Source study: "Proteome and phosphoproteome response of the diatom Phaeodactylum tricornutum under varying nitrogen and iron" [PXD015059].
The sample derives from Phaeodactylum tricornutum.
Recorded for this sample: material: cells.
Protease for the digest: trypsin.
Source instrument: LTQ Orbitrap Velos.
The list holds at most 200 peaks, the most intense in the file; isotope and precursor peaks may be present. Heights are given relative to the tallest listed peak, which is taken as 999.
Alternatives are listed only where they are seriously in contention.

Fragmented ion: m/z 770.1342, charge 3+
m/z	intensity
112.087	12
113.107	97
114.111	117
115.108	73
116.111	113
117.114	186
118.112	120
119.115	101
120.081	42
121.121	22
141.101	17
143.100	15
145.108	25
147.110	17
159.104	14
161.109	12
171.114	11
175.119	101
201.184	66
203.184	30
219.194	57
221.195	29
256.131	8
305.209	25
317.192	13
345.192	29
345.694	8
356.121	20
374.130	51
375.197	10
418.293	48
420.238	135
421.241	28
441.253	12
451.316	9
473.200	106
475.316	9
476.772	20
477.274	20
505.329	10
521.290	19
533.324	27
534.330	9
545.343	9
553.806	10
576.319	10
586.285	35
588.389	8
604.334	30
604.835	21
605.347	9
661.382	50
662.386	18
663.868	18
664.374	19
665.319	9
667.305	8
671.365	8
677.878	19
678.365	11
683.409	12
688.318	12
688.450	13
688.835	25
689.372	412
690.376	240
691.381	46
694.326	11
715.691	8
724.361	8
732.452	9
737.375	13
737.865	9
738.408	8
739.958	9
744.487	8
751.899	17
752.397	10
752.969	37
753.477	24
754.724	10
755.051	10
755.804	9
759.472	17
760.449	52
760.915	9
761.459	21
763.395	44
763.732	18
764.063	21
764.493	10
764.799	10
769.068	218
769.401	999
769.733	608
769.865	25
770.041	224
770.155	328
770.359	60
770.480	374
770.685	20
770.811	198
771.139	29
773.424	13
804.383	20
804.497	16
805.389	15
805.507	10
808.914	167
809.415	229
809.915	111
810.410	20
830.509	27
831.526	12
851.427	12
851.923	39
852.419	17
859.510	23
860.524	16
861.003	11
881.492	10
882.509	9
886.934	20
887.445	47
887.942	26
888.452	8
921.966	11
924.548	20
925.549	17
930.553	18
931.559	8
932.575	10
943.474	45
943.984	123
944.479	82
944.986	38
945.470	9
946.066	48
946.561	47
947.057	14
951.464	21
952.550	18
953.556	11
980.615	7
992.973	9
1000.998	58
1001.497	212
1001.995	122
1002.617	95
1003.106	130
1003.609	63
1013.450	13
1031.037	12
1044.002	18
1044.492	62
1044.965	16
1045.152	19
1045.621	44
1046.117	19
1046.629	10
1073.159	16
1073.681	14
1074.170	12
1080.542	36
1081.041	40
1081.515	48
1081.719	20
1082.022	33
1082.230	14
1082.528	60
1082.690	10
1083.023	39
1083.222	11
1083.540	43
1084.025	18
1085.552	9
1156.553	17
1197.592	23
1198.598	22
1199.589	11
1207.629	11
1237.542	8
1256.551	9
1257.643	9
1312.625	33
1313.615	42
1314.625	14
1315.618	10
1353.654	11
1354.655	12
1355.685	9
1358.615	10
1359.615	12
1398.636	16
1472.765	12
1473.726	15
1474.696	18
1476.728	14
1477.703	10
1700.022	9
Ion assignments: y1 +R at 175.119 | y5 at 545.343 | y7 +TL at 759.472 | y8 +A at 830.509 | y10++ +K[iTRAQ8plex]L at 688.450 | y11++ +E at 752.969 | y13++ +TD at 861.003 | y15++ +GL at 946.066 | b1 +[iTRAQ8plex]-L at 418.293 | b2 +G at 475.316 | b7++ at 683.409 | b8++ +L at 739.958 | immonium R-NH3 at 112.087 | tag reporter at 113.107 | tag reporter at 114.111 | tag reporter at 115.108 | tag reporter at 116.111 | tag reporter at 117.114 | tag reporter at 118.112 | tag reporter at 119.115 | tag reporter at 121.121 | y11++ M+1 at 753.477 | y15++ M+1 at 946.561 | y15++ M+2 at 947.057
Assignment: [iTRAQ8plex]-LGLTDEK[iTRAQ8plex]LATLVTGIR
Reliability: 90%
Modifications: an iTRAQ 8-plex tag on the N-terminus and an iTRAQ 8-plex tag on K7; Theoretical neutral mass: 2307.3987 Da; Bond coverage: 10 of 15; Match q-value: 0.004; Organism: Phaeodactylum tricornutum; Precursor neutral mass: 2307.381 Da; Order not shown by the fragments: T4-D5, T10-L11, V12-I15